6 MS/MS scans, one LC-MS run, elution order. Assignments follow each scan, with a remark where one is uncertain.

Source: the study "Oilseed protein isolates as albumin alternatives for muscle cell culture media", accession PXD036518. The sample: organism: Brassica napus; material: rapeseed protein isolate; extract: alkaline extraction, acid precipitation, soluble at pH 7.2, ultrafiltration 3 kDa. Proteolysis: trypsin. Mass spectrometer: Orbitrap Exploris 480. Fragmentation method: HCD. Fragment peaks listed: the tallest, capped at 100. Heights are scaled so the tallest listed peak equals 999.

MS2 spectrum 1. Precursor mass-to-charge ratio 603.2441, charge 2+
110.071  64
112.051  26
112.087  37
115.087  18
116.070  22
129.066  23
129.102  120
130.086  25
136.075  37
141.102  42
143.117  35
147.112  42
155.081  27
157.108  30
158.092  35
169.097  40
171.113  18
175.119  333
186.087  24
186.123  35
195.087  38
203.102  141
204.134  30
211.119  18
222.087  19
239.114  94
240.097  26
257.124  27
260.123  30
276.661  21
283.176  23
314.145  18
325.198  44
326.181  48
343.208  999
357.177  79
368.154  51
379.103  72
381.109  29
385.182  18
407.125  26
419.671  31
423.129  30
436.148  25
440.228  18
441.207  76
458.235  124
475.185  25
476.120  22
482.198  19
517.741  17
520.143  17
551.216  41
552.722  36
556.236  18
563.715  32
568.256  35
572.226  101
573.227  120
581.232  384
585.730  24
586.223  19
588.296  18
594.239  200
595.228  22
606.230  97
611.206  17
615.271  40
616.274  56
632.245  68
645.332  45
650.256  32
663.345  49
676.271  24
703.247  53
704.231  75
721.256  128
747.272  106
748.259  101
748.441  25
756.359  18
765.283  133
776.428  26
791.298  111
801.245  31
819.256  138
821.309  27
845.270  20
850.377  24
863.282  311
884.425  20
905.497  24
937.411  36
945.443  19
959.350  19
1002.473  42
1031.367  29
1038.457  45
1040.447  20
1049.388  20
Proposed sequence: THENIDDPAR and a calcium ion in place of two protons (+37.947 Da), position not fixed by the fragments - 0.90
Peak assignments:
110.071 H immonium
112.087 R-NH3 immonium
141.102 int. PA-CO
157.108 y1-H2O
158.092 y1-NH3
169.097 int. PA
175.119 y1
211.119 a2
239.114 b2
325.198 y3-H2O
326.181 y3-NH3
343.208 y3
357.177 int. ENI
368.154 b3
381.109 int. NID(ca)
419.671 y7 2+
440.228 y4-H2O
441.207 y4-NH3
458.235 y4
475.185 y8-H2O 2+
482.198 b4
552.722 y9 2+
594.239 precursor-H2O 2+
611.206 y5
748.259 b6
821.309 y7-NH3
845.270 b7-H2O
863.282 b7
1031.367 b9

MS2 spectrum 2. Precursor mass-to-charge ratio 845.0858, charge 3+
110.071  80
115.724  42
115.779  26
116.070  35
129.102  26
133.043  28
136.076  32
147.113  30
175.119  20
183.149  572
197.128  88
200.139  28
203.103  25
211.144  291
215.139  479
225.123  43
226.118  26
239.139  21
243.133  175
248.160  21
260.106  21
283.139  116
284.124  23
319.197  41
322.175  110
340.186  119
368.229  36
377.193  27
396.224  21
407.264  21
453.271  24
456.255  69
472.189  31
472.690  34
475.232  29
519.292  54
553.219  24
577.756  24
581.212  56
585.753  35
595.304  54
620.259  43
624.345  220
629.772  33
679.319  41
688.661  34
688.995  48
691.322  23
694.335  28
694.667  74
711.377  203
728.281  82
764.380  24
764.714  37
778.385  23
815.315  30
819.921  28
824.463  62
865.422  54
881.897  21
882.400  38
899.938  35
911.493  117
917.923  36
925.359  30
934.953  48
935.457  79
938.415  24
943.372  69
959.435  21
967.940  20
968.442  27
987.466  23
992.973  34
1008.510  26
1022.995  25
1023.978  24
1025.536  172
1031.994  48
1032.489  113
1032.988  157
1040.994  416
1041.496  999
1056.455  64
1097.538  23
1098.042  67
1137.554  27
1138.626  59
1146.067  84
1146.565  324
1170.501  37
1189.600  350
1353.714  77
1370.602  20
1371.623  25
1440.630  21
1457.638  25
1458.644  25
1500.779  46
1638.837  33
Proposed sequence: ELPLPN(deam)AC(cam)HFSQINSLSPAHATK - 0.70 / something unlisted - 0.30
Peak assignments:
110.071 H immonium
116.070 y2-NH3 2+
129.102 y1-H2O
133.043 C(cam) immonium
147.113 y1
215.139 a2
225.123 b2-H2O
243.133 b2
248.160 y2
284.124 int. PN(deam)A
319.197 y3
322.175 b3-H2O
340.186 b3
377.193 int. PAHA
453.271 b4
456.255 y4
581.212 int. PN(deam)AC(cam)H
624.345 y6
711.377 y7
728.281 int. PN(deam)AC(cam)HF
764.380 y21 3+
764.714 y21 3+ M+1
824.463 y8
911.493 y9
934.953 y17 2+
935.457 y17 2+ M+1
1008.510 y10-NH3
1025.536 y10
1031.994 y19-H2O 2+
1032.489 y19-NH3 2+
1032.988 y19-NH3 2+ M+1
1040.994 y19 2+
1041.496 y19 2+ M+1
1097.538 y20 2+
1137.554 y21-NH3 2+
1138.626 y11
1146.067 y21 2+
1353.714 y13
1500.779 y14

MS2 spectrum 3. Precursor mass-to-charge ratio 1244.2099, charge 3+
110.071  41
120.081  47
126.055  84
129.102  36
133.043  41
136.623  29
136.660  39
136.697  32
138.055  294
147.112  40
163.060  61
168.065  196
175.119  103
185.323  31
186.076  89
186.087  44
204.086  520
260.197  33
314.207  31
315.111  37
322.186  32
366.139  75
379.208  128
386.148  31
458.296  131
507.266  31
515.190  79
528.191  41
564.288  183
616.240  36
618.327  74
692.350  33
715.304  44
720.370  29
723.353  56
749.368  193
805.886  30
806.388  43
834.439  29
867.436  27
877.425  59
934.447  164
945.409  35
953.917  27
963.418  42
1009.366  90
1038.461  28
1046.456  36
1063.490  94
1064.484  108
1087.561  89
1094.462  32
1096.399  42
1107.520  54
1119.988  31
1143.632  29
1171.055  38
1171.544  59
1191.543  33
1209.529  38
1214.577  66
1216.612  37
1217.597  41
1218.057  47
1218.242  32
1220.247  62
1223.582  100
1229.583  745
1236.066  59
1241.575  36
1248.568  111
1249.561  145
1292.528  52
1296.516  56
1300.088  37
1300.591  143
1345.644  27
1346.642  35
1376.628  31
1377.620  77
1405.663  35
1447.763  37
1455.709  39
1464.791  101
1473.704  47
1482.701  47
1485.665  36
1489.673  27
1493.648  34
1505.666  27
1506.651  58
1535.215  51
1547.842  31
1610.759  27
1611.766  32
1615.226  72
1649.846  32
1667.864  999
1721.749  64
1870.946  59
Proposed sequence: VTPGC(cam)AETFMDSPVFGQGQSQEQ(deam)GQEGQGQGQGFR - 0.65 / VTPGC(cam)AETFMDSPVFGQGQSQ(deam)EQGQEGQGQGQGFR - 0.20 / VTPGC(cam)AETFMDSPVFGQGQSQEQGQ(deam)EGQGQGQGFR - 0.05
Peak assignments, taking the likeliest candidate:
120.081 F immonium
133.043 C(cam) immonium
175.119 y1
315.111 int. PGC(cam)
322.186 y2
379.208 y3
386.148 int. PGC(cam)A
507.266 y4
515.190 int. PGC(cam)AE
564.288 y5
616.240 int. PGC(cam)AET
692.350 y6
715.304 b7
749.368 y7
877.425 y8
934.447 y9
945.409 b9-H2O
953.917 y18 2+
963.418 b9
1046.456 y20 2+
1063.490 y10
1094.462 b10
1119.988 y21 2+
1191.543 y11
1209.529 y23-NH3 2+
1218.057 y23 2+
1248.568 y12
1249.561 y12 M+1
1296.516 b12
1377.620 y13
1506.651 y14
1721.749 y16

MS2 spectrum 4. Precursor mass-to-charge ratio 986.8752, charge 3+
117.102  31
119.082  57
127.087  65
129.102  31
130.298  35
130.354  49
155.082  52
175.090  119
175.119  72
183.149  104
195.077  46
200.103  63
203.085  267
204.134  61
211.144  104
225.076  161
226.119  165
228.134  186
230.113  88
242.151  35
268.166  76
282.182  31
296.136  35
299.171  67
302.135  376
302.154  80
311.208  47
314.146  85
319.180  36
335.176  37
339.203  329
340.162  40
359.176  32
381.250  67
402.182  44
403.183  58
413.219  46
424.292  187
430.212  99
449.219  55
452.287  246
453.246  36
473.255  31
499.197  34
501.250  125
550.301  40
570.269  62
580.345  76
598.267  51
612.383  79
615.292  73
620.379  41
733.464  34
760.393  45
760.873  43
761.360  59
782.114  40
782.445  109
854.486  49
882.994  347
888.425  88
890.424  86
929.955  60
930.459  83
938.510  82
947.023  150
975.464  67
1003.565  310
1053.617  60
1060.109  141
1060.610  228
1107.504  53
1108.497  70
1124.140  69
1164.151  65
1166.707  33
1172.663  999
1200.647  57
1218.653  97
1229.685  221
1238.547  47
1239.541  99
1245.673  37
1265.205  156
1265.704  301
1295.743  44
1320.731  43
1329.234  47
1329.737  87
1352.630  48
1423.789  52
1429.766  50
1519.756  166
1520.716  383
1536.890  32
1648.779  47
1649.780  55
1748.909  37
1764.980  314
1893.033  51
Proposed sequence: AMVQANPQILQPMLQELGK(me)QNPQLVR - 0.85 / something unlisted - 0.15
Calculated mass: 2957.5943 Da
Matched intensity: 60%
Peak assignments:
175.090 a2
175.119 y1
200.103 int. QA
203.085 b2
226.119 int. PQ
228.134 int. VQ
242.151 int. QI
299.171 int. VQA
302.154 b3
314.146 int. QAN
339.203 int. PQI
340.162 int. NPQ
359.176 int. MVQ
430.212 b4
452.287 int. PQIL
453.246 int. NPQI
473.255 a5
501.250 b5
580.345 int. PQILQ
598.267 b6-NH3
612.383 y5
615.292 b6
854.486 y7
882.994 y15 2+
938.510 y16-NH3 2+
947.023 y16 2+
1003.565 y17 2+
1053.617 y9
1060.109 y18 2+
1060.610 y18 2+ M+1
1124.140 y19 2+
1164.151 y20-NH3 2+
1166.707 y10
1172.663 y20 2+
1229.685 y21 2+
1265.205 y22 2+
1265.704 y22 2+ M+1
1295.743 y11
1320.731 y23-NH3 2+
1329.234 y23 2+
1329.737 y23 2+ M+1
1536.890 y13
1764.980 y15
1893.033 y16

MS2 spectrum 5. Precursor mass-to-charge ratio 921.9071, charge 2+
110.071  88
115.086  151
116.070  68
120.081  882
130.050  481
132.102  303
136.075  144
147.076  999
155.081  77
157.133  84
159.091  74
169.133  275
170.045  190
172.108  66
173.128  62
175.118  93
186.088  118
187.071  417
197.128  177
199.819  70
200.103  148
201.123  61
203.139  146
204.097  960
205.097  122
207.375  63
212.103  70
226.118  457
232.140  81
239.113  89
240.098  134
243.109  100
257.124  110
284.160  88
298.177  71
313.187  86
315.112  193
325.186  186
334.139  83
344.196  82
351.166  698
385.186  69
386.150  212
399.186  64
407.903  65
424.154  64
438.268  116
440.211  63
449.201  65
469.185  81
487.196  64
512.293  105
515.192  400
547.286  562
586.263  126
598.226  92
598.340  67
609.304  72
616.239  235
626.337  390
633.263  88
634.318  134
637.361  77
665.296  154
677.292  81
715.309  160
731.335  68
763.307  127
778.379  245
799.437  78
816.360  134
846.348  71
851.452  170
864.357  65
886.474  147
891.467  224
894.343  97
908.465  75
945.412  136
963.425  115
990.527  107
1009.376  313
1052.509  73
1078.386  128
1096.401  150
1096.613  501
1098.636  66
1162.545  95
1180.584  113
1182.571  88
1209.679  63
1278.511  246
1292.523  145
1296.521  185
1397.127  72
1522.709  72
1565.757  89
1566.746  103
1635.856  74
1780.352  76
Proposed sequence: VTPGC(cam)AETFMDSPVFGQ - 0.99
Calculated mass: 1841.7964 Da
Matched intensity: 47%
Peak assignments:
120.081 F immonium
130.050 y1-NH3
147.076 y1
173.128 a2
186.088 y2-H2O
187.071 y2-NH3
201.123 b2
204.097 y2
284.160 int. SPV
298.177 b3
315.112 int. PGC(cam)
334.139 y3-NH3
344.196 int. PVF
351.166 y3
386.150 int. PGC(cam)A
399.186 int. DSPV
449.201 int. AETF
515.192 int. PGC(cam)AE
547.286 y5
586.263 b6
616.239 int. PGC(cam)AET
634.318 y6
715.309 b7
731.335 y7-H2O
816.360 b8
945.412 b9-H2O
963.425 b9
1278.511 b12-H2O
1296.521 b12

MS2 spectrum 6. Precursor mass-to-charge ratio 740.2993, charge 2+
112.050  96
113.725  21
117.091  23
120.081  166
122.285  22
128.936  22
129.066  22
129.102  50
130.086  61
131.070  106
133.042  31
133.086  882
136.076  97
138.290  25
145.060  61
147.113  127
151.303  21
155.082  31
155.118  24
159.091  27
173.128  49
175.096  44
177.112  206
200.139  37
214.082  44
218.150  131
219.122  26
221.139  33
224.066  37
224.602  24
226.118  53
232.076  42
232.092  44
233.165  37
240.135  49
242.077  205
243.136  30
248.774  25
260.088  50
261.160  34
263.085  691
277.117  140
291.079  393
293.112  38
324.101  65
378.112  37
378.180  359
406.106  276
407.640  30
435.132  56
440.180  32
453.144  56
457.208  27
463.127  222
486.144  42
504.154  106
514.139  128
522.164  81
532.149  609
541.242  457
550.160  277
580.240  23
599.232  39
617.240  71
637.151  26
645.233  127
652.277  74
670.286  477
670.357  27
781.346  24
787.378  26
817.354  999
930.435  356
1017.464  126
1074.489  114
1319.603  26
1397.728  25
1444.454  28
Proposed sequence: C(pyrocam)FDGSLFEYC(cam)AK - 0.75 / something unlisted - 0.25
Peak assignments:
120.081 F immonium
129.102 y1-H2O
130.086 y1-NH3
133.042 C(cam) immonium
136.076 Y immonium
145.060 int. GS
147.113 y1
200.139 y2-H2O
218.150 y2
232.076 int. C(cam)A
233.165 int. LF-CO
242.077 int. DGS-H2O
260.088 int. DGS
261.160 int. LF
263.085 a2
277.117 int. FE
291.079 b2
293.112 int. EY
324.101 int. YC(cam)
378.112 a3
378.180 y3
406.106 b3
435.132 a4
440.180 int. FEY
453.144 int. EYC(cam)
457.208 y7-NH3 2+
463.127 b4
522.164 a5
532.149 b5-H2O
541.242 y4
550.160 b5
645.233 b6-H2O
652.277 y5-H2O
670.286 y5
817.354 y6
930.435 y7
1017.464 y8
1074.489 y9